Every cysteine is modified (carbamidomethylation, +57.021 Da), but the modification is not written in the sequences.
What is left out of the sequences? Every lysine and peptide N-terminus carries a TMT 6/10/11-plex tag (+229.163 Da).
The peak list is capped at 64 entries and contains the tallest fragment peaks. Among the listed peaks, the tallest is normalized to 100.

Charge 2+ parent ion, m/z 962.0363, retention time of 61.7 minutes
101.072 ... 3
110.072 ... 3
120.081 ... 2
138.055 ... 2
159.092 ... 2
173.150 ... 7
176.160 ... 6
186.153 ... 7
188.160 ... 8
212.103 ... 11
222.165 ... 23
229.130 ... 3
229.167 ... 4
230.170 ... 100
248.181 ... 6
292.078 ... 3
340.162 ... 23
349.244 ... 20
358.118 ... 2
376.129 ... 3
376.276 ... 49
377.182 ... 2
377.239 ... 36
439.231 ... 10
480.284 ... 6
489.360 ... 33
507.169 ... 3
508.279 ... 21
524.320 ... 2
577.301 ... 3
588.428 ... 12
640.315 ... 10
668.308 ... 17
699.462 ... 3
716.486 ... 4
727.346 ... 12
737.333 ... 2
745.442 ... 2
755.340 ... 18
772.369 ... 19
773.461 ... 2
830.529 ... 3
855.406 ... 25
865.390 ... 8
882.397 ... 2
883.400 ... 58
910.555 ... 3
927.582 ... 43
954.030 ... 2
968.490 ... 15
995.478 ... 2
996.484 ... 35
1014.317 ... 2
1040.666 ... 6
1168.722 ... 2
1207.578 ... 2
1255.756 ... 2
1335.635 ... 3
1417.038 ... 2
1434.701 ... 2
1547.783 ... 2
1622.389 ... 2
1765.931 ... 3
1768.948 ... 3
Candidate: FMCSQLPNQVLK (confidence 0.99)
Molecular formula: C80[13C]8H145N19[15N]2O22S2
Calculated monoisotopic mass: 1922.0524 Da
Mass error: +3.0 ppm
Share of listed intensity explained: 84%
Source protein: EH domain-containing protein 4 (Ehd4, Q9EQP2)
Residues: 139-150
Species: Mus musculus
Order not fixed by the main ion series: none
Peak annotations: immonium Q (101.072), immonium F (120.081), int. PN (212.103), cleaved tag (230.170), int. MC (292.078), int. PNQ (340.162), a1 (349.244), int. CSQ-H2O (358.118), int. CSQ (376.129), y1 (376.276), b1 (377.239), int. PNQV (439.231), a2 (480.284), y2 (489.360), int. MCSQ (507.169), b2 (508.279), y3 (588.428), a3 (640.315), b3 (668.308), y4-NH3 (699.462), y4 (716.486), a4 (727.346), b4-H2O (737.333), b4 (755.340), y5 (830.529), a5 (855.406), b5-H2O (865.390), b5 (883.400), y6-NH3 (910.555), y6 (927.582), a6 (968.490), b6 (996.484), y7 (1040.666), y8 (1168.722), b8 (1207.578), y9 (1255.756), b9 (1335.635), b10 (1434.701), b11 (1547.783)

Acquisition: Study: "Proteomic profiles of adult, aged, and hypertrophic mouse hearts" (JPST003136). Source species: Mus musculus. Conditions of this sample: strain: C57BL/6J; material: heart left ventricle. Peptides were produced with trypsin as the protease. Mass spectrometer Q Exactive, fragmentation HCD.